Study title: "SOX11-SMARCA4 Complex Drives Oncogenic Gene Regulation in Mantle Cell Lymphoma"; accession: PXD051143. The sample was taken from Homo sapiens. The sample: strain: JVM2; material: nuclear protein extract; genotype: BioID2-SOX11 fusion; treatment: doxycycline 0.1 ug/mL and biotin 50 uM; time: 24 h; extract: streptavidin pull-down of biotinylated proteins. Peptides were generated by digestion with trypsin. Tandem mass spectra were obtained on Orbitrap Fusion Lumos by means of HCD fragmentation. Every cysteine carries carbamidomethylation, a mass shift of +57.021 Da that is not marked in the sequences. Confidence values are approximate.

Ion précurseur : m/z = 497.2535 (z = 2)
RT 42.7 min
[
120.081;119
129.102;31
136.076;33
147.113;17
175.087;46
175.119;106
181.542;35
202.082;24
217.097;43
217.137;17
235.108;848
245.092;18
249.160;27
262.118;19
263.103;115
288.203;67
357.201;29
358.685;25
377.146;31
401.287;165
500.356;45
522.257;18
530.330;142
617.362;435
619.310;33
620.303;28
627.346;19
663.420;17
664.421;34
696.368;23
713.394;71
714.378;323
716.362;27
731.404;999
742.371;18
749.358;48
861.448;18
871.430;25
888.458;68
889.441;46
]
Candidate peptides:
* DFNSELLR (secure, 99%)
Modified residues: none
Precursor error: -0.3 ppm
Source protein: Mediator of RNA polymerase II transcription subunit 17 (MED17, Q9NVC6)
Peak labels:
* 175.12 = y1
* 288.20 = y2
* 401.29 = y3
* 530.33 = y4
* 617.36 = y5
* 731.40 = y6
* 263.10 = b2
* 377.15 = b3
* 713.39 = y6-H2O
* 714.38 = y6-NH3
* 357.20 = y6-H2O++
* 861.45 = y7-NH3
* 245.09 = b2-H2O
* 235.11 = a2
* 202.08 = internal NS
* 262.12 = internal FN
* 120.08 = imm F